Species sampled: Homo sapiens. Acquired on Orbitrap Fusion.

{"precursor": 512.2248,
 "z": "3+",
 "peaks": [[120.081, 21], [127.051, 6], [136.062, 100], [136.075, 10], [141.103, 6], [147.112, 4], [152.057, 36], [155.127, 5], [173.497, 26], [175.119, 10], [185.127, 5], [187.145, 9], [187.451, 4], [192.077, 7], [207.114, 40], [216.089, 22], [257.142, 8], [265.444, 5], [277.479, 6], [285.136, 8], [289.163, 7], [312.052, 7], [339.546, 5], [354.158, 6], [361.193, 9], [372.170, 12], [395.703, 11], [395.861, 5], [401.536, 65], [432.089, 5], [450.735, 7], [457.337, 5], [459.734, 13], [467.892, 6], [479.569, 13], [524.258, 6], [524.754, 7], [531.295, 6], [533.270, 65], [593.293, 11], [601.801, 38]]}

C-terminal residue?
Arginine (R)

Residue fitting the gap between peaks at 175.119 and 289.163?
The gap comes to 114.044. The residue that fits is asparagine (N), residue mass 114.043.

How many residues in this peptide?
The peptide is 11 residues long.

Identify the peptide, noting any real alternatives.
SFHFQS[+79.9663]FRENR
Match confidence: firm

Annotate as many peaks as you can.
175.119 y1; 289.163 y2; 361.193 y5++; 372.170 b3; 395.703 y6-H3PO4++; 459.734 y7-H3PO4++; 533.270 y8-H3PO4++; 601.801 y9-H3PO4++; 354.158 b3-H2O; 207.114 a2; 479.569 prec-H3PO4+++; 120.081 imm(F)

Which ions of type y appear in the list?
y1, y2 and y5.

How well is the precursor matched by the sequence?
Using the theoretical m/z of 512.2244, one obtains an error of +0.7 ppm.

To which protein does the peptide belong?
Ankyrin-1 (ANK1, P16157), residues 1312 to 1322.